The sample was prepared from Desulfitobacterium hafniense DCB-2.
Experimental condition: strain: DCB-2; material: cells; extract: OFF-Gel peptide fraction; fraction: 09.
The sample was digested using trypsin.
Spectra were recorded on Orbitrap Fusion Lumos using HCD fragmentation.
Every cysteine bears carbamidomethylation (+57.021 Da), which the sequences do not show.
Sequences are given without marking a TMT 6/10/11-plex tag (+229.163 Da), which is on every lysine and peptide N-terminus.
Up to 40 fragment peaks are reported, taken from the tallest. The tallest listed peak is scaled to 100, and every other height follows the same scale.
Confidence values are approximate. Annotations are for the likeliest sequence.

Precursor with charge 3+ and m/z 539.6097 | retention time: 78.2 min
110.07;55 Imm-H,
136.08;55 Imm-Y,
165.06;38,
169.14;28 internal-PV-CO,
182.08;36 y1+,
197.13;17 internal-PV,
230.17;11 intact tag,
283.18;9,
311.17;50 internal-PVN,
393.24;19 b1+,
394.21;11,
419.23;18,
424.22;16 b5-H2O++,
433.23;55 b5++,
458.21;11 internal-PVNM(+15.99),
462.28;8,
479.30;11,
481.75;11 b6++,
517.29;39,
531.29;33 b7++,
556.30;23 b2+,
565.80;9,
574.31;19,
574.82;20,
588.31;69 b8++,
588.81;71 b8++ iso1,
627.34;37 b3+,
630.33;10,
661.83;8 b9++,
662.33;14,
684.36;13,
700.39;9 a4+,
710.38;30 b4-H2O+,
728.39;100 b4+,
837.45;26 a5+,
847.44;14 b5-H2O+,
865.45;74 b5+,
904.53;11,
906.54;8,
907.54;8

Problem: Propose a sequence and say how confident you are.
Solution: YYATHPVNM(+15.99)IY (confidence 99%)

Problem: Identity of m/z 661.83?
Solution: The ion b9++ accounts for m/z 661.83: the first 9 residues (YYATHPVNM), charge 2+.

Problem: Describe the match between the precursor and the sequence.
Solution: Error in ppm: +10.2 (calculated m/z 539.6042).

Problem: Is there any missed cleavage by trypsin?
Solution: No, none.